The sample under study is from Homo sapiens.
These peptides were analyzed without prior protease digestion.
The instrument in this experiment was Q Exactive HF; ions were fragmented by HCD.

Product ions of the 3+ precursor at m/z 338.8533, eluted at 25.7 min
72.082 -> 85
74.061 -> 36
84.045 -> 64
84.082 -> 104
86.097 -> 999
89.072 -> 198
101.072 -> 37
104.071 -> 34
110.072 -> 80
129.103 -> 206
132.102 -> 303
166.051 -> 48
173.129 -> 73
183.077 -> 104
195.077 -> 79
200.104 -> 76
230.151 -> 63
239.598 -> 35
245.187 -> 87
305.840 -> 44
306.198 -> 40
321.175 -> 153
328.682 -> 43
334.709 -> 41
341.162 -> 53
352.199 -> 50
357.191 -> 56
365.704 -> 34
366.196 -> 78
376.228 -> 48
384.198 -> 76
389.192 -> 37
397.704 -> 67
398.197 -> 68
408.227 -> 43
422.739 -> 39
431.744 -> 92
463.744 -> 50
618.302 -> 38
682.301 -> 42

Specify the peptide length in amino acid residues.
9 residues long.

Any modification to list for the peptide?
Yes, this peptide has oxidation on M3.

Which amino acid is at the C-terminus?
The residue is leucine or isoleucine (L/I).

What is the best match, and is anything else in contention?
AQM[Oxidation]GHTKIL
Probability: 0.99

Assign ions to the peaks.
132.102 [y(1)], 245.187 [y(2)], 306.198 [y(5) 2+], 334.709 [y(6) 2+], 408.227 [y(7) 2+], 200.104 [b(2)], 376.228 [y(7)-CH4SO 2+], 463.744 [y(8)-NH3 2+], 183.077 [b(2)-NH3], 230.151 [int TK], 74.061 [imm. T], 84.045 [imm. Q-NH3], 84.082 [imm. K-NH3], 86.097 [imm. L/I], 101.072 [imm. Q], 110.072 [imm. H]

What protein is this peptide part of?
Ankyrin repeat and SOCS box protein 3 (ASB3, Q9Y575), residues 255 to 263.

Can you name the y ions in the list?
y1, y2, y5, y6 and y7.

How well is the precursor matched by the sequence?
Against the calculated m/z of 338.8515, the error is +5.2 ppm.

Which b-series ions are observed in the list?
b2.